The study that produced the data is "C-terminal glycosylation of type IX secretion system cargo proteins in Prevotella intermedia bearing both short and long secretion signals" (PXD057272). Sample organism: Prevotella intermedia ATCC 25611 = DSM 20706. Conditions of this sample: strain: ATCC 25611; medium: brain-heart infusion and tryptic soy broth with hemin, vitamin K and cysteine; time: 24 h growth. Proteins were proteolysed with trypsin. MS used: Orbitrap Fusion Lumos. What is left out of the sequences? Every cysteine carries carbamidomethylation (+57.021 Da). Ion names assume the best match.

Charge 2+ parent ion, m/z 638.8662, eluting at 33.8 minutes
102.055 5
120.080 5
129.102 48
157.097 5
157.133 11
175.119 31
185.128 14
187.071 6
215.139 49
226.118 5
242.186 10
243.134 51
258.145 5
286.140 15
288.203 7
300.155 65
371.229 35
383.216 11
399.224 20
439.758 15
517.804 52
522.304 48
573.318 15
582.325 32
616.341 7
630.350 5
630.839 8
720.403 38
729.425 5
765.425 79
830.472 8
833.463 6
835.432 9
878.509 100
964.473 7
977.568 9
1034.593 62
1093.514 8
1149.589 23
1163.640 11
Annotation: 102.055 immonium E, 120.080 immonium F, 129.102 int. GV-CO, 157.097 int. GV, 175.119 y1+, 187.071 int. EG, 215.139 a2+, 242.186 int. LK, 243.134 b2+, 286.140 int. EGV, 300.155 b3+, 371.229 a4+, 383.216 y6++, 399.224 b4+, 439.758 y7++, 517.804 y9++, 522.304 y4+, 573.318 y10-H2O++, 582.325 y10++, 630.350 precursor-NH3++, 765.425 y6+, 878.509 y7+, 977.568 y8+, 1034.593 y9+, 1163.640 y10+
Top hit: LEGVLKDTFVR (confident)
Modified residues: none
Elemental formula: C58H97N15O17
Matched intensity: 83%
Protein match: Asparagine--tRNA ligase (asnS, A0A2M8TUD0)
Position in protein: 377-387
Species: Prevotella intermedia
Precursor neutral mass: 1275.718 Da
Residues whose order the peaks leave open: K6-D7, T8-V10
Probable second peptide in the scan: LAEEDPTFTVR (2+, m/z 639.32): 185.128 b2+, 720.403 y6+, 835.432 y7+, 964.473 y8+, 1093.514 y9+